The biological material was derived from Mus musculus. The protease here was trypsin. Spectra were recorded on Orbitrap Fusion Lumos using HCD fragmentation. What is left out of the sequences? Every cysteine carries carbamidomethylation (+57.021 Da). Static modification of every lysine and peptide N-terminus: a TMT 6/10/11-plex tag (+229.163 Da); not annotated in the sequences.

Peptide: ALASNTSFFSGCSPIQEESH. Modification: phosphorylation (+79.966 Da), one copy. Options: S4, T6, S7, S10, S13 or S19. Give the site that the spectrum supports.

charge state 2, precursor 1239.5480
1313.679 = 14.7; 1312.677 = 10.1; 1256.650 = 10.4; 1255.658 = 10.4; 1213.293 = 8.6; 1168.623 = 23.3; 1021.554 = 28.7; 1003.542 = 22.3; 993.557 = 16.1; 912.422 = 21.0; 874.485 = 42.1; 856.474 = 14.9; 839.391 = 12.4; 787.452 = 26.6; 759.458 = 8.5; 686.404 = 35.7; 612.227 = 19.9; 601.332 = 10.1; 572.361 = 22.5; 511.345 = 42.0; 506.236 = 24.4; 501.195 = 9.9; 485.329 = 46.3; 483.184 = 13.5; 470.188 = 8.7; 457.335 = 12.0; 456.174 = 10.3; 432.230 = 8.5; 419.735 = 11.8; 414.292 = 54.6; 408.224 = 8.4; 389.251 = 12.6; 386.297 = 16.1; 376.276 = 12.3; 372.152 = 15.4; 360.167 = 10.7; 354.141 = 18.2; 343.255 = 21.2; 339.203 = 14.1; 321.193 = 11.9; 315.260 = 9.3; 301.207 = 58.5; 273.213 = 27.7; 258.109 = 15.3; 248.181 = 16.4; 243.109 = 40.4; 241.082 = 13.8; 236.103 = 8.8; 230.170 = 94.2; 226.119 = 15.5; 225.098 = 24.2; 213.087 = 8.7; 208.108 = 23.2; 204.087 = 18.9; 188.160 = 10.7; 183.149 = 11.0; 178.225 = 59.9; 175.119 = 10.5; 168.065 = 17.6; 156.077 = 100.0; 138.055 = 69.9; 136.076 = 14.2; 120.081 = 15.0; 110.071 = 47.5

The modification resides on S13; written in full, ALASNTSFFSGCS(ph)PIQEESH. Putting the modification on S13 matches b10 at 1255.658 and b11 at 1312.677; putting it on S10 does not. Agreement with b7 at 874.485, b8 at 1021.554 and b9 at 1168.623 is found for S13 but not for S7. Localization to S13 is in line with y2 at 243.109, y3 at 372.152 and y7 at 839.391; localization to S19 is not.

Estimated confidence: 0.95
Interpreted peaks: 110.071 is H immonium, 120.081 is F immonium, 156.077 is y1, 225.098 is y2-18, 230.170 is tag ion, 243.109 is y2, 258.109 is QE internal, 273.213 is a1, 301.207 is b1, 339.203 is PIQ internal, 354.141 is y3-18, 372.152 is y3, 386.297 is a2, 414.292 is b2, 457.335 is a3, 483.184 is y4-18, 485.329 is b3, 501.195 is y4, 572.361 is b4, 612.227 is y10(2+), 686.404 is b5, 759.458 is a6, 787.452 is b6, 839.391 is y7, 856.474 is b7-18, 874.485 is b7, 993.557 is a8, 1003.542 is b8-18, 1021.554 is b8, 1168.623 is b9, 1255.658 is b10, 1312.677 is b11, 1313.679 is b11 13C